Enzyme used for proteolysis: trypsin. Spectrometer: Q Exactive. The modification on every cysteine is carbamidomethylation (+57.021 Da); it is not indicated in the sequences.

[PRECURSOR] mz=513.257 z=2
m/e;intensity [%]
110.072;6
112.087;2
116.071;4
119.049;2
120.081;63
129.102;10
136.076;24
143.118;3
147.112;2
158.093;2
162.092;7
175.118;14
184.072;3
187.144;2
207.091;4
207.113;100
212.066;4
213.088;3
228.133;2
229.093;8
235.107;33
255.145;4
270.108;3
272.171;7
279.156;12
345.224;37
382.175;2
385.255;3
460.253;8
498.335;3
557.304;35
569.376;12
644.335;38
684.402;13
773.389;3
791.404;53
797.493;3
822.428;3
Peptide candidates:
- SFFSPDLGR (99%)
Modifications: none | Calculated monoisotopic mass: 1024.4978 Da | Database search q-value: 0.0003 | Order taken from the database: S1-F2, L7-G8
Marked peaks:
- y1, 175.118
- y3, 345.224
- y4, 460.253
- y5, 557.304
- y5++, 279.156
- y6, 644.335
- y7, 791.404
- b2, 235.107
- b3, 382.175
- y1-NH3, 158.093
- y7-H2O, 773.389
- a2, 207.113
- int(PD), 213.088
- imm. R-NH3, 112.087
- imm. F, 120.081